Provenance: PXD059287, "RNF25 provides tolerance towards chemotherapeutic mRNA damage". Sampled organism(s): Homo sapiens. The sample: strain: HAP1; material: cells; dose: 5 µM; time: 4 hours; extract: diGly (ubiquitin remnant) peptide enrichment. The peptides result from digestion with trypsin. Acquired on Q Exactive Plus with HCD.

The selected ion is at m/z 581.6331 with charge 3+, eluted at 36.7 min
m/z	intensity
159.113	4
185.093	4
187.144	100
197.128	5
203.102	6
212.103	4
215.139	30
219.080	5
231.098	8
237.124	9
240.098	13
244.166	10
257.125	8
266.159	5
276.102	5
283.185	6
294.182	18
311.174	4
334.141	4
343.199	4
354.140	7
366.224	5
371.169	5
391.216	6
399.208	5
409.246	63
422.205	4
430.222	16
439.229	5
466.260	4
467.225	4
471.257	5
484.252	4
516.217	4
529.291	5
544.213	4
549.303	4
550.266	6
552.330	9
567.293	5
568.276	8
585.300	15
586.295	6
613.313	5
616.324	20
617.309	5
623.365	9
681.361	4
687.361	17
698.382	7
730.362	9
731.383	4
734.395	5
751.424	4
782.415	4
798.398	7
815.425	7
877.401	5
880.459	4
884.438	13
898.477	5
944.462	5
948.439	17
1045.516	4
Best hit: TIQQNITEQASVM[+15.9949]QK[+8.0142]
Confidence: 99%
Mods: oxidation on M13 and a heavy SILAC label on K15 | Source protein: Deubiquitinating protein VCPIP1 (VCPIP1, Q96JH7) | Protein positions: 715-729 | Species: Homo sapiens | Observed mass: 1741.877 Da | Stretches of unproven order: T1-I2, Q14-K15
Peak labels:
187.14: a_2
197.13: b_2-H2O
203.10: int. TE-CO
215.14: b_2
231.10: int. TE
257.13: int. QQ
266.16: y_2-NH3
276.10: int. M[+15.9949]Q
283.19: y_2
334.14: int. SVM[+15.9949]
343.20: b_3
366.22: y_3-CH4SO
371.17: int. QQN
399.21: y_7-H2O++
430.22: y_3
471.26: b_4
484.25: int. IQQN
529.29: y_4
567.29: b_5-H2O
568.28: b_5-NH3
585.30: b_5
616.32: y_5
623.37: y_6-CH4SO
681.36: b_6-NH3
687.36: y_6
698.38: b_6
751.42: y_7-CH4SO
798.40: y_7-NH3
815.43: y_7
880.46: y_8-CH4SO
944.46: y_8
1045.52: y_9